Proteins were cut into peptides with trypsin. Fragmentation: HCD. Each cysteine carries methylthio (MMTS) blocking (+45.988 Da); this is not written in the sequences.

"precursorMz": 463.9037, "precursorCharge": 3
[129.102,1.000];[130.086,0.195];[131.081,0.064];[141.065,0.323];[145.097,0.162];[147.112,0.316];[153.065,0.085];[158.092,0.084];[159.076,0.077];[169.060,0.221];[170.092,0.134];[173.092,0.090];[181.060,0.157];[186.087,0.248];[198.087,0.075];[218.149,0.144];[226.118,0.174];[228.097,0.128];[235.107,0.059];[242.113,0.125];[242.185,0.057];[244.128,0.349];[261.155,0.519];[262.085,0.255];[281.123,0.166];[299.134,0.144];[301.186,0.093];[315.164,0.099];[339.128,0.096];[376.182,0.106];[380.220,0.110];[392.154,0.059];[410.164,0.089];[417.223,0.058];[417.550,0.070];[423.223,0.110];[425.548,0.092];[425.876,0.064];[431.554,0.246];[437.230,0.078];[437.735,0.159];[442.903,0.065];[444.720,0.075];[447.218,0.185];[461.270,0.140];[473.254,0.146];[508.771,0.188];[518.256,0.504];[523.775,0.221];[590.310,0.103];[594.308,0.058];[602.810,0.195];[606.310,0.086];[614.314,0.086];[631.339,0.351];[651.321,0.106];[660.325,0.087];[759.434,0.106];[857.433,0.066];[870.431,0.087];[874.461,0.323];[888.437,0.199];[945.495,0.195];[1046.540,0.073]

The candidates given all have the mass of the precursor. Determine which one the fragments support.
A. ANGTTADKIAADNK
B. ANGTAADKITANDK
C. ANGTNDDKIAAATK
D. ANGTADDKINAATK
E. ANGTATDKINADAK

Option A. Matched b and y fragment ions: 17 for A, 7 for B, 6 for C, 5 for D and 12 for E.

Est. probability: 99%
Assignments: y1-H2O 129.102 | y2 261.155 | y5 518.256 | y6 631.339 | y2-NH3 244.128 | y8 874.461 | int GT-H2O 141.065 | y1 147.112 | b2 186.087 | b2-NH3 169.060 | y10 2+ 523.775 | y9 945.495 | y1-NH3 130.086 | y12 2+ 602.810 | y4 447.218 | int TA-CO 145.097 | y8 2+ 437.735 | y9 2+ 473.254 | y7 2+ 380.220 | y7 759.434 | y13-NH3 2+ 651.321 | y3 376.182 | int ADK 315.164 | int TA 173.092 | y6-NH3 614.314 | a2 158.092 | int GT 159.076 | y10 1046.540 | y8-NH3 857.433 | y2 2+ 131.081 | int KI 242.185